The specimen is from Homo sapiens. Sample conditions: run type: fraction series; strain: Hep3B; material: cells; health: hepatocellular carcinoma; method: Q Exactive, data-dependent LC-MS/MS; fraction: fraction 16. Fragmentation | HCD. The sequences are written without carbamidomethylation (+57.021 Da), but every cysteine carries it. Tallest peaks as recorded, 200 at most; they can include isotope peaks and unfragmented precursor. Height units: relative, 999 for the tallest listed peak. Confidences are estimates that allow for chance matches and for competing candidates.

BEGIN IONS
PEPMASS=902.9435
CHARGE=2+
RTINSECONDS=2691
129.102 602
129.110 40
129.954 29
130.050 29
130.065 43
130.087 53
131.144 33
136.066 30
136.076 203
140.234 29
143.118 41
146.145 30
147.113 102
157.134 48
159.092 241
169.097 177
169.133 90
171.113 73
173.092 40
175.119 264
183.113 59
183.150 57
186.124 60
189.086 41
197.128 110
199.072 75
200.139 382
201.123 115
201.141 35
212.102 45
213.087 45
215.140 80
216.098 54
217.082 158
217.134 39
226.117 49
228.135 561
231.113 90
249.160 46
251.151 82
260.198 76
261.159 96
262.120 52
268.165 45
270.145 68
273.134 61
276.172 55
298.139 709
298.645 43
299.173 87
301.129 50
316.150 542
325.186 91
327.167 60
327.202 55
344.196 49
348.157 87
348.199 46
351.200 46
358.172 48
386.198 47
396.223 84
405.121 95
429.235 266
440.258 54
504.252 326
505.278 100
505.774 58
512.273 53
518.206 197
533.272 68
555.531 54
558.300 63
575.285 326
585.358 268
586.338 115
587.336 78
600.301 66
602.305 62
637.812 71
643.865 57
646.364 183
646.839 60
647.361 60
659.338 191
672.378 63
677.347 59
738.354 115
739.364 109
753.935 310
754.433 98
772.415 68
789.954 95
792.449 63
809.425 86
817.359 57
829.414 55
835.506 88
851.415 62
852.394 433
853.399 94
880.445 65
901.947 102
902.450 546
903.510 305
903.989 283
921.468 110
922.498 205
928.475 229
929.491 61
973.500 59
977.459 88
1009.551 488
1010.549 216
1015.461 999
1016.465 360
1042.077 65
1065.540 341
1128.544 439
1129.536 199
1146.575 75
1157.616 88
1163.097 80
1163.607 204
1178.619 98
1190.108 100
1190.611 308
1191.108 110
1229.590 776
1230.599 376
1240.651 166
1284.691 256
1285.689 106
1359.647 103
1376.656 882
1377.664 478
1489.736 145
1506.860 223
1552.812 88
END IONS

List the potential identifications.
DTVIFTLYNYASNQR - almost certain, 99%

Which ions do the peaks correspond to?
175.12 [y1 +R], 504.25 [y4 +SNQ], 575.29 [y5 +A], 738.35 [y6 +Y], 852.39 [y7 +N], 1015.46 [y8 +Y], 1128.54 [y9 +L], 1229.59 [y10 +T], 1376.66 [y11 +F], 1489.74 [y12 +I], 217.08 [b2 +DT], 316.15 [b3 +V], 429.24 [b4 +I], 677.35 [b6 +FT], 199.07 [b2-18], 298.14 [b3-18], 659.34 [b6-18], 772.42 [b7-18], 189.09 [a2], 183.11 [int. TV-18], 197.13 [int. TL-18], 201.12 [int. TV], 215.14 [int. TL], 261.16 [int. IF], 136.08 [immonium Y], 739.36 [y6 isotope], 853.40 [y7 isotope], 1016.47 [y8 isotope], 1230.60 [y10 isotope], 1377.66 [y11 isotope]

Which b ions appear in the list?
b2, b3, b4 and b6.

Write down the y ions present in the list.
y1, y4, y5, y6, y7, y8, y9, y10, y11 and y12.